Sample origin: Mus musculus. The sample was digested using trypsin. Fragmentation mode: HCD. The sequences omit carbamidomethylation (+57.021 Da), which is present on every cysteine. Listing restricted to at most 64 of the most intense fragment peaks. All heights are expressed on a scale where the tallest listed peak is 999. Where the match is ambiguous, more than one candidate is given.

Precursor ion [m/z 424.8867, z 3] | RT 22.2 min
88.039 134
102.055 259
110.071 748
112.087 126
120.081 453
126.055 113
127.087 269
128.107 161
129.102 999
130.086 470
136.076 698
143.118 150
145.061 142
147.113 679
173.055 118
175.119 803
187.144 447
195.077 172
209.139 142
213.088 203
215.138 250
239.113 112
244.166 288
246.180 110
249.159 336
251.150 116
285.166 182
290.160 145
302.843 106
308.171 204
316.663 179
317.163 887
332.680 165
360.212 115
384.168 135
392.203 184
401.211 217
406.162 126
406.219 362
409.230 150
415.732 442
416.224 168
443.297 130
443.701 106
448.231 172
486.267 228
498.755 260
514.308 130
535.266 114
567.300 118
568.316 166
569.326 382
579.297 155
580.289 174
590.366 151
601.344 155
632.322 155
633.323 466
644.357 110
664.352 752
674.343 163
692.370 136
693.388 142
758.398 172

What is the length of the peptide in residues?
10 residues long.

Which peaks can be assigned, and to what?
y1 = 147.113, y2 = 246.180, y5 = 644.357, y6 = 758.398, y7^2+ = 448.231, y8^2+ = 498.755, y9^2+ = 580.289, y1-H2O = 129.102, y1-NH3 = 130.086, a2 = 249.159, H immonium = 110.071, F immonium = 120.081, Y immonium = 136.076

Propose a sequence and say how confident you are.
LYTHNHNFVK
How sure: 99%

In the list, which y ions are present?
y1, y2, y5, y6, y7, y8 and y9.

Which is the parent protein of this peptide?
Dipeptidyl peptidase 1 (Ctsc, P97821), residues 167 to 176.

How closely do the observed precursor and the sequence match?
From the calculated m/z, 424.8876, an error of -2.2 ppm follows.